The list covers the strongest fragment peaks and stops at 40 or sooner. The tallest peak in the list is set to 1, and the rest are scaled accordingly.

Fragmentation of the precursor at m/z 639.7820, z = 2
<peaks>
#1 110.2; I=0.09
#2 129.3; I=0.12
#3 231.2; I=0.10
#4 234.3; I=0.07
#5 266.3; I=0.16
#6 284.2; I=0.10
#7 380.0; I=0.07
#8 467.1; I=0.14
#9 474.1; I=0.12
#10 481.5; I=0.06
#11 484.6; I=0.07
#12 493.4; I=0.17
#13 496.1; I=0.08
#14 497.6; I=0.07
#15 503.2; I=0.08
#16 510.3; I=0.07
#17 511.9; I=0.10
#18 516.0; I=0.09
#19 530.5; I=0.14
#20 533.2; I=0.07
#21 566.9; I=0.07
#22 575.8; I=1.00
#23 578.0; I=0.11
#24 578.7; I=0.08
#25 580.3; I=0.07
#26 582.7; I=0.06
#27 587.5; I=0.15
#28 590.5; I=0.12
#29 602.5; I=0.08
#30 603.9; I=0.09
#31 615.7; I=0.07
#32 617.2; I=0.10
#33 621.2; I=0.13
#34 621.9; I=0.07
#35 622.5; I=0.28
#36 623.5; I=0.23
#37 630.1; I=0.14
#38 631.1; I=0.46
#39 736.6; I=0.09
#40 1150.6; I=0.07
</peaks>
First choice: KHC[Carbamidomethyl]DDSYTPR (0.80); else none of these (0.20)
Precursor neutral mass: 1277.549 Da
Peak identities: y9²⁺ at 575.8, precursor-H2O²⁺ at 631.1, b2 at 266.3, imm H at 110.2, y9-H2O²⁺ at 566.9, y9 at 1150.6

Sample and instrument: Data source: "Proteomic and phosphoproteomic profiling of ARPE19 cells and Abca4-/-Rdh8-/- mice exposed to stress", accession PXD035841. Species listed for the study: Homo sapiens and Mus musculus. Sample details: genotype: Abca4-/-Rdh8-/- double knockout; material: retina. Cleaved with trypsin. Setup: Orbitrap Fusion Lumos, HCD. Expect fragment mass errors of up to 0.5 m/z.